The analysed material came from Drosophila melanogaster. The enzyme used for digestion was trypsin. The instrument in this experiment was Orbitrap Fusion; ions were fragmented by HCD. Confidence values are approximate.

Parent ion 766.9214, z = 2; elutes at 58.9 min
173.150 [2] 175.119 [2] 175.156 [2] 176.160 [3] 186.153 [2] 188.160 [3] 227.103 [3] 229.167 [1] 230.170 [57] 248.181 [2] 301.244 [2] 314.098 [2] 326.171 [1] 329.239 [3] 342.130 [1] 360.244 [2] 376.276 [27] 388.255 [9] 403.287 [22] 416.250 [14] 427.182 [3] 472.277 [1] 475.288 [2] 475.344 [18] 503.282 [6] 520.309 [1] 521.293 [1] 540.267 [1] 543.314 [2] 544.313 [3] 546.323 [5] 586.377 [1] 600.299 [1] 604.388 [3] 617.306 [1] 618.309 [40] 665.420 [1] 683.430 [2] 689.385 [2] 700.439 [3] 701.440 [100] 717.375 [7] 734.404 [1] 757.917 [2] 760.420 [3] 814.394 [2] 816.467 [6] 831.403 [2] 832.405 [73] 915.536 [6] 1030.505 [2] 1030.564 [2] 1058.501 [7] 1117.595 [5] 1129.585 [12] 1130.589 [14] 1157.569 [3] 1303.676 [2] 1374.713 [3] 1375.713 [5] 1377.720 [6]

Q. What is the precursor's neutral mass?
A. 1531.828 Da = 2 × (m/z − 1.00728).

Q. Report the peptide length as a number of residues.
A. 9 residues.

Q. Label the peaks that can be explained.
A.
- y1+ +K[TMT6plex], 376.276
- y2+ +V, 475.344
- y3+ +E, 604.388
- y4+ +P, 701.440
- y5+ +D, 816.467
- y6+ +V, 915.536
- y7+ +D, 1030.564
- y8+ +S, 1117.595
- b1+ +[TMT6plex]-W, 416.250
- b2+ +S, 503.282
- b3+ +D, 618.309
- b4+ +V, 717.375
- b5+ +D, 832.405
- b7+ +PE, 1058.501
- b8+ +V, 1157.569
- y3-H2O+, 586.377
- y4-H2O+, 683.430
- b3-H2O+, 600.299
- b5-H2O+, 814.394
- a1+, 388.255
- a2+, 475.288
- a4+, 689.385
- a7+, 1030.505
- p-H2O++, 757.917
- internal PE, 227.103
- internal PEV, 326.171
- internal DPE, 342.130
- internal DVDP, 427.182
- whole tag, 230.170

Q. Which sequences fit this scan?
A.
- [TMT6plex]-WSDVDPEVK[TMT6plex] - 99%

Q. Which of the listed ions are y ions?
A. y1, y2, y3, y4, y5, y6, y7 and y8.

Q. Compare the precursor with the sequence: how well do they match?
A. The mass error is -0.4 ppm, as the calculated m/z is 766.9217.

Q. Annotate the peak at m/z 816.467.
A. That's y5+ at m/z 816.467, in other words the last 5 residues (DPEVK), charge 1+.